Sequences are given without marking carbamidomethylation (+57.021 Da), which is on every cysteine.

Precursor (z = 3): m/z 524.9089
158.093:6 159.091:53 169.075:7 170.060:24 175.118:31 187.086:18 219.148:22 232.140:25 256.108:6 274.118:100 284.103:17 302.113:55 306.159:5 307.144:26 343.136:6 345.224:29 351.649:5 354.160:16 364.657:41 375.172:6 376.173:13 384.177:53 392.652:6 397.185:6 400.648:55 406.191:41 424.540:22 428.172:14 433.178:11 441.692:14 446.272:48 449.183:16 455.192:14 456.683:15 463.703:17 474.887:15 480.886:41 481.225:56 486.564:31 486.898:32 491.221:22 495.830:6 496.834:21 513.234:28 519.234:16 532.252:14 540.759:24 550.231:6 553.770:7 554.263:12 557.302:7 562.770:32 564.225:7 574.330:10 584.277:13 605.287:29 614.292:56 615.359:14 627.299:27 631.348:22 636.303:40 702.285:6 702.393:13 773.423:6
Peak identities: y1 +R (175.118); y2 +G (232.140); y3 +L (345.224); y4 +T (446.272); y5 +Q (574.330); y6 +G (631.348); y7 +A (702.393); y8 +A (773.423); y9++ +D(+37.95) (463.703); y10++ +V (513.234); y11++ +V (562.770); y12++ +F (636.303); y12+++ (424.540); y13+++ +W (486.564); b2 +DW (302.113); b3 +F (449.183); y1-NH3 (158.093); y5-NH3 (557.302); y9-NH3++ (455.192); y11-H2O++ (553.770); y11-NH3++ (554.263); y12-H2O++ (627.299); b2-H2O (284.103); a2 (274.118); prec-NH3+++ (519.234); immonium W (159.091); y13+++ isotope (486.898)
Putative IDs:
#1 DWFVVDAAGQTLGR, carrying a calcium ion in place of two protons (+37.947 Da) at an undetermined site: strong
Protein: Large ribosomal subunit protein uL13 (rplM, Q9HVY2) | Protein positions: 14-27 | Measured neutral mass: 1571.705 Da

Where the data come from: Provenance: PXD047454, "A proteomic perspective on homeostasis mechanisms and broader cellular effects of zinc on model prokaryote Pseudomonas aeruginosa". In terms of species, the sample is from Pseudomonas aeruginosa PAO1. Experimental condition: material: cells; medium: M9 minimal medium; time: 16 h (mid-log phase). Digestion: trypsin. Recorded on Q Exactive.